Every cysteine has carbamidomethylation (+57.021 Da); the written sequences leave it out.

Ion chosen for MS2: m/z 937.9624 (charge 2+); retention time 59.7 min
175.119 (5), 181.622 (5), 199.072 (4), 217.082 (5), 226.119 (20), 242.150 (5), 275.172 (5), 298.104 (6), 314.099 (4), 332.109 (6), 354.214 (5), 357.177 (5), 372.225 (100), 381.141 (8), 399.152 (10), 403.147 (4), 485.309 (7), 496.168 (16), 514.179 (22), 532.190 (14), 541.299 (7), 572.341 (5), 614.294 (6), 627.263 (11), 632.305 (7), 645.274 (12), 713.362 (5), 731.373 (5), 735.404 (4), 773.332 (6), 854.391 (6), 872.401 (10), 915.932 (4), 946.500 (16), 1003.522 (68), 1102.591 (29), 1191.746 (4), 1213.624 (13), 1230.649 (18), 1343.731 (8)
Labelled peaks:
m/z 275.172: y_2 +QK
m/z 372.225: y_3 +P
m/z 485.309: y_4 +I
m/z 572.341: y_5 +S
m/z 735.404: y_6 +Y
m/z 946.500: y_8 +PN
m/z 1003.522: y_9 +G
m/z 1102.591: y_10 +V
m/z 1230.649: y_11 +Q
m/z 1343.731: y_12 +I
m/z 532.190: b_5
m/z 645.274: b_6 +I
m/z 773.332: b_7 +Q
m/z 872.401: b_8 +V
m/z 354.214: y_3-H2O
m/z 1213.624: y_11-NH3
m/z 298.104: b_3-H2O
m/z 399.152: b_4-H2O
m/z 514.179: b_5-H2O
m/z 627.263: b_6-H2O
m/z 854.391: b_8-H2O
m/z 199.072: internal DT-H2O
m/z 217.082: internal DT
m/z 226.119: internal PQ
m/z 242.150: internal IQ
m/z 314.099: internal DTD-H2O
m/z 332.109: internal DTD
m/z 357.177: internal DIQ
m/z 403.147: internal ADTD
Suggested sequence: EADTDIQVGPNYSIPQK
ID confidence: 0.99
Theoretical neutral mass: 1873.9058 Da | Precursor error: +2.4 ppm | Cleavages seen: 10 of 16 | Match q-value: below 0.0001 | Order taken from the database: E1-D5, P10-N11, Q16-K17

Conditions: The sample was obtained from Cricetulus griseus. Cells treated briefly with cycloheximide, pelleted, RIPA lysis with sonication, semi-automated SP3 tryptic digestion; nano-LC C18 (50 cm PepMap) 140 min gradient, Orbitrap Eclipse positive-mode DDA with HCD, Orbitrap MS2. Sample conditions: strain: CHO-K1GS (non-antibody producing); material: cell pellet; medium: CD FortiCHO with 4 mM L-glutamine; treatment: cycloheximide before harvest; dose: 100 µg/ml for 5 min; time: 96 h (exponential phase). The sample was digested using trypsin. Instrument: Orbitrap Eclipse (fragmentation by HCD).